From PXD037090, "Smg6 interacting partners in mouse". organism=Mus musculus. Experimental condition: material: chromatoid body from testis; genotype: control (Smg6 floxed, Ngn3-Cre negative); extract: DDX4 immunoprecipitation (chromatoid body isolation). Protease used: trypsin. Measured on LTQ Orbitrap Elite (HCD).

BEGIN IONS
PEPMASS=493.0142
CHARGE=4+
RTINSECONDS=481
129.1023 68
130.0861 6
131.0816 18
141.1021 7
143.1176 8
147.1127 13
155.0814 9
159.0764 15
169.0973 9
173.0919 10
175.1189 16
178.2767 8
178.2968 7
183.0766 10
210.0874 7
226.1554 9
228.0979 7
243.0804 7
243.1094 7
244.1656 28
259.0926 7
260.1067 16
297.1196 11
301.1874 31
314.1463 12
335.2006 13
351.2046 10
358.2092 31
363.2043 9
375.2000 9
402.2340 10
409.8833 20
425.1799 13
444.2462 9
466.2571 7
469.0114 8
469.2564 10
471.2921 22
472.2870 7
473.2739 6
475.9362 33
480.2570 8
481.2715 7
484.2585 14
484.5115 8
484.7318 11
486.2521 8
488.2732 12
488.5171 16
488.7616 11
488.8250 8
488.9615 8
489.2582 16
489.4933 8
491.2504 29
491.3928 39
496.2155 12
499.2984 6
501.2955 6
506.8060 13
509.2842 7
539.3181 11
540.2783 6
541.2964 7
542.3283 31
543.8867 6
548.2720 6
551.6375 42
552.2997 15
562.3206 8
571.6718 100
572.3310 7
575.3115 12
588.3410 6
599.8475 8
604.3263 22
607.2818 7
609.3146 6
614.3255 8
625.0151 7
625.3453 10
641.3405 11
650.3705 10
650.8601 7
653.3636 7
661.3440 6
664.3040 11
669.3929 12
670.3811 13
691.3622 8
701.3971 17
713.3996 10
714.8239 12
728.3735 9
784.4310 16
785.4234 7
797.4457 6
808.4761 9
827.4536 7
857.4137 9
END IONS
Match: GTSAPAKESSQKGAPAVTPGK [98%]
Modifications: none; Chemical formula: C83H141N25O30; Bond coverage: 8 of 20; Observed mass: 1968.028 Da
Assigned peaks: 129.1023: y1-H2O; 551.6375: y17+++; 301.1874: y3; 604.3263: y19+++; 131.0816: a2; 488.5171: parent-H2O++++; 159.0764: b2; 147.1127: y1; 335.2006: y7++; 575.3115: y18+++; 669.3929: y7; 488.7616: parent-NH3++++; 402.2340: y4; 228.0979: b3-H2O; 797.4457: y9; 130.0861: y1-NH3